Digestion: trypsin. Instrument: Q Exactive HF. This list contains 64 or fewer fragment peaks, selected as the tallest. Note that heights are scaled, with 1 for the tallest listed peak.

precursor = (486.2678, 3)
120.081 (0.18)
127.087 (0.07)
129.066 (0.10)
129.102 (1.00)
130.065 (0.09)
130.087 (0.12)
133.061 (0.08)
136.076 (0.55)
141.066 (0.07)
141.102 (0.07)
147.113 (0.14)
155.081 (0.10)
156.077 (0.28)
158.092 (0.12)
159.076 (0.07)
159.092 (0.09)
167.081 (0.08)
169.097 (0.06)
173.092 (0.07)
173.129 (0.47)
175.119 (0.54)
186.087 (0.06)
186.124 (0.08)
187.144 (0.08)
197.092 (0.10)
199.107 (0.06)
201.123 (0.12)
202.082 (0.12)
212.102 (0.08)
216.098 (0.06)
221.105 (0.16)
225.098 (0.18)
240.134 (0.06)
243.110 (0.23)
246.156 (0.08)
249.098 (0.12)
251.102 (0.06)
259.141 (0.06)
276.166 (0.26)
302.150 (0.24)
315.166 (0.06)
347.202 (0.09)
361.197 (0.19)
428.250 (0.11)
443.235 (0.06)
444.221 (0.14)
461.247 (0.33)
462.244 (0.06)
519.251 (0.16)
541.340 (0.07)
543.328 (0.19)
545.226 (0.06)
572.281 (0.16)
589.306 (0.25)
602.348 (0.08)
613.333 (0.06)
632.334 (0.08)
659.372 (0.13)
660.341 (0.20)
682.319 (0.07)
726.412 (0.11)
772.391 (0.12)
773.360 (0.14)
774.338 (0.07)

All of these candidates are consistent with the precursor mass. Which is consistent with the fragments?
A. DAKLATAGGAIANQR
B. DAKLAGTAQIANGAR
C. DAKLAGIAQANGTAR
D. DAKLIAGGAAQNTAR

The answer is D. Tally of matched b and y ions: 3 for A, 4 for B, 6 for C and 10 for D.

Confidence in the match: secure, 99%
Peak labels: y1 = 175.119, y4 = 461.247, y5 = 589.306, y6 = 660.341, y5-17 = 572.281, y4-17 = 444.221, y1-17 = 158.092, b8 = 726.412, b4 = 428.250, y3 = 347.202, y2 = 246.156, a2 = 159.076, b5 = 541.340, internal AGG = 186.087, b3 = 315.166, y4-18 = 443.235